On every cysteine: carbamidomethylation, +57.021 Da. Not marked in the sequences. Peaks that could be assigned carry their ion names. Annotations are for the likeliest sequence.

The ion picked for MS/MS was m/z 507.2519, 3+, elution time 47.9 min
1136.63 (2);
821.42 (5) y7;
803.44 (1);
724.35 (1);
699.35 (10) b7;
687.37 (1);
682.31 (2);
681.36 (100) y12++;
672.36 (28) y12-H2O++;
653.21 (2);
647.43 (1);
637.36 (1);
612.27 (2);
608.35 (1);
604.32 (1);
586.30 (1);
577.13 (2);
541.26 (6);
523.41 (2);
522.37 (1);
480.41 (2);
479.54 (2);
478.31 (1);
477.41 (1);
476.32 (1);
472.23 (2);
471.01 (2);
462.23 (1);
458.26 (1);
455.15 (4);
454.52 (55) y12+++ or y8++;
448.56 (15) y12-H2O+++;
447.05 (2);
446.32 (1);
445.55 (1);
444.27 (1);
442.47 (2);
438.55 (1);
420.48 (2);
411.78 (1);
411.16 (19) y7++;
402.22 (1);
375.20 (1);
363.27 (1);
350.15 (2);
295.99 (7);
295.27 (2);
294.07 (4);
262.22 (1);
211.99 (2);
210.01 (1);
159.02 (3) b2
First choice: SAPKPMSPSDFLDK - 0.99
Molecular formula: C67H106N16O22S; Error: -3.3 ppm; Bond coverage: 2 of 13; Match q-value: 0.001; Precursor neutral mass: 1518.734 Da

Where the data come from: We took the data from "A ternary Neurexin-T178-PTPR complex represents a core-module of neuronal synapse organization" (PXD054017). Organisms in this study: Mus musculus and Rattus norvegicus. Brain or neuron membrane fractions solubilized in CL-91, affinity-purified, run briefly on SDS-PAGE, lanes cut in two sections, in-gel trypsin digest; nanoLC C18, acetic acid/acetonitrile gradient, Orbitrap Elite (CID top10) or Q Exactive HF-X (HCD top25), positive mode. Sample conditions: material: brain membrane fraction; genotype: HA-NLGN1 knock-in; treatment: affinity purification with anti-HA-NLGN1; method: Orbitrap Elite, CID top10. The peptides result from digestion with trypsin. Fragmented by CID. Fragment masses are of low resolution, good to about 0.5 m/z.